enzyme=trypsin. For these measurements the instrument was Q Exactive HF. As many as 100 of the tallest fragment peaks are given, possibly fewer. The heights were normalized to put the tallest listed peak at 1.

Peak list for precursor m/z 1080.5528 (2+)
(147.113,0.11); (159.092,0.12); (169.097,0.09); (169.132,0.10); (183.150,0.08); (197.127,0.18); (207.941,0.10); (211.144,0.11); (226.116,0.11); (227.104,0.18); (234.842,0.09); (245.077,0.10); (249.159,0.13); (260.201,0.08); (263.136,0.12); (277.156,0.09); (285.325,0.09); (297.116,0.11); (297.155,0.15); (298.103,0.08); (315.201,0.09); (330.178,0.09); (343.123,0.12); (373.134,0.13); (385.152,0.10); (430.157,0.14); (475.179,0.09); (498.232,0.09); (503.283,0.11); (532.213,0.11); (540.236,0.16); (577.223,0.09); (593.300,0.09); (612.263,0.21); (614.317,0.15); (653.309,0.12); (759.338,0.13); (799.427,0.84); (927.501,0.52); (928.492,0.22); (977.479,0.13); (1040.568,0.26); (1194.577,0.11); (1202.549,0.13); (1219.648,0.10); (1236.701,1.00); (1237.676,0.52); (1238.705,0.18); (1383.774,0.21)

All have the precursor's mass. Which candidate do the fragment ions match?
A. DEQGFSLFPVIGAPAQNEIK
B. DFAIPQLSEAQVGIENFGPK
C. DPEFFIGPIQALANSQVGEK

(A)
Matches among the b and y ions: 12 for A, 1 for B and 1 for C.

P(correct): 99%
Fragment assignments: {"147.113": "y1", "260.201": "y2", "503.283": "y4", "799.427": "y7", "927.501": "y9", "1040.568": "y10", "1236.701": "y12", "1383.774": "y13", "245.077": "b2", "373.134": "b3", "430.157": "b4", "577.223": "b5", "614.317": "y5-17", "1219.648": "y12-17", "759.338": "b7-18", "169.097": "internal-AP", "169.132": "internal-PV-28", "197.127": "internal-PV", "297.155": "internal-PAQ"}